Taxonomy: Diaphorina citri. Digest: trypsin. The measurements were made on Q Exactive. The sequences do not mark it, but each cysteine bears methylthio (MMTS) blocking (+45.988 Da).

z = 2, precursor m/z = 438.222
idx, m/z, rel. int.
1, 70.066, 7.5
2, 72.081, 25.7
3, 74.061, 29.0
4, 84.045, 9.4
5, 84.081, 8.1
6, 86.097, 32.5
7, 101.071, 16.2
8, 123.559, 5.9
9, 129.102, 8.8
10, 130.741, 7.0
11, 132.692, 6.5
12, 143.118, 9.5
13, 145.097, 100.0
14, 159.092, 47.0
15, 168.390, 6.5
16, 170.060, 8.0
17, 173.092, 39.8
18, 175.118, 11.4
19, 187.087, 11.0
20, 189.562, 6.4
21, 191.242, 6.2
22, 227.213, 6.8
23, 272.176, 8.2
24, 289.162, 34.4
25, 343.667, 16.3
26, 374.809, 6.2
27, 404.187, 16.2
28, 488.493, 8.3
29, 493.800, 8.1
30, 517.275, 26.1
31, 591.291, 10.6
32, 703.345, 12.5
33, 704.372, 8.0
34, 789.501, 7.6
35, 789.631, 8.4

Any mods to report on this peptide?
Negative.

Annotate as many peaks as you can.
175.12 is y1 +R; 289.16 is y2 +N; 404.19 is y3 +D; 517.28 is y4 +L; 703.35 is y5 +W; 173.09 is b2 +TA; 343.67 is y5-NH3^2; 74.06 is a1; 145.10 is a2; 86.10 is imm L/I; 159.09 is imm W

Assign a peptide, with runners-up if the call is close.
TAWLDNR (confidence 99%)

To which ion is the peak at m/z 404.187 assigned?
m/z 404.187: y3, the last 3 residues (DNR), charge 1+.

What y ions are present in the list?
y1, y2, y3, y4 and y5.

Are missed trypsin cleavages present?
No missed sites.

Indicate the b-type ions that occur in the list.
b2.